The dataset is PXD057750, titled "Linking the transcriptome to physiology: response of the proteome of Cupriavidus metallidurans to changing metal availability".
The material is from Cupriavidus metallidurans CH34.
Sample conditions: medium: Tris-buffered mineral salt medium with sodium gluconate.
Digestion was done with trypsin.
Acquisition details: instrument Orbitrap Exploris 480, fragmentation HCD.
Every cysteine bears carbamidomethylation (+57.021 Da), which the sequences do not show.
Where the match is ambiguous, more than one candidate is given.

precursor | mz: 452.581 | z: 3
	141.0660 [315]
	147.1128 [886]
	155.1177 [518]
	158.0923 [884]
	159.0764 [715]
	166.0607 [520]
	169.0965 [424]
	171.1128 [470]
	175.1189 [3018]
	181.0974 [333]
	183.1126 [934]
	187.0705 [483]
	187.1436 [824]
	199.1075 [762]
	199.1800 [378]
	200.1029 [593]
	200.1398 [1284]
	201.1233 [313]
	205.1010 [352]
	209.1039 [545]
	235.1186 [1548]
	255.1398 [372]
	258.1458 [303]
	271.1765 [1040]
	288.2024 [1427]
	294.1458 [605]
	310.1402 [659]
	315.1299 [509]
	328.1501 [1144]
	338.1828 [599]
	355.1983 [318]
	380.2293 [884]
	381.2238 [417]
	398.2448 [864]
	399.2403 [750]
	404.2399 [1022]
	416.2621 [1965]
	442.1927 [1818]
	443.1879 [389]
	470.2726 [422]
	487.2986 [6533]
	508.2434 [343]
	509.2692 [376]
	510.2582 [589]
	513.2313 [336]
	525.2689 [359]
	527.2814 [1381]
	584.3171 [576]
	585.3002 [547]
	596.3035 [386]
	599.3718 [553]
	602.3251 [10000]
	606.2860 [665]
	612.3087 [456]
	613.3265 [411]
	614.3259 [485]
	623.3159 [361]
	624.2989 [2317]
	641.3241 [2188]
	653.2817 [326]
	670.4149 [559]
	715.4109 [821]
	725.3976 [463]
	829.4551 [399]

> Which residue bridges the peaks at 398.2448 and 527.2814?
Difference 129.0366, in line with glutamate (E) (residue mass 129.0426).

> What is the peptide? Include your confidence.
KAPTENIDAQLR [99%]

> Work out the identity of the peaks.
175.1189 is y1; 288.2024 is y2; 416.2621 is y3; 487.2986 is y4; 602.3251 is y5; 715.4109 is y6; 829.4551 is y7; 614.3259 is y11^2; 200.1398 is b2; 398.2448 is b4; 527.2814 is b5; 641.3241 is b6; 158.0923 is y1-NH3; 271.1765 is y2-NH3; 399.2403 is y3-NH3; 470.2726 is y4-NH3; 584.3171 is y5-H2O; 585.3002 is y5-NH3; 183.1126 is b2-NH3; 380.2293 is b4-H2O; 509.2692 is b5-H2O; 510.2582 is b5-NH3; 255.1398 is b5-H2O^2; 623.3159 is b6-H2O; 624.2989 is b6-NH3; 613.3265 is a6; 159.0764 is internal DA-CO; 169.0965 is internal AP; 171.1128 is internal PT-CO; 181.0974 is internal PT-H2O; 187.0705 is internal DA; 199.1075 is internal PT; 200.1029 is internal AQ; 310.1402 is internal PTE-H2O; 315.1299 is internal DAQ; 328.1501 is internal PTE; 442.1927 is internal PTEN

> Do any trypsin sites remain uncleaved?
The number of missed sites is 1: after K1.

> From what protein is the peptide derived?
Transcriptional regulator, TetR family (ttk, Q1LS48), residues 201 to 212.

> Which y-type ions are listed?
y1, y2, y3, y4, y5, y6, y7 and y11.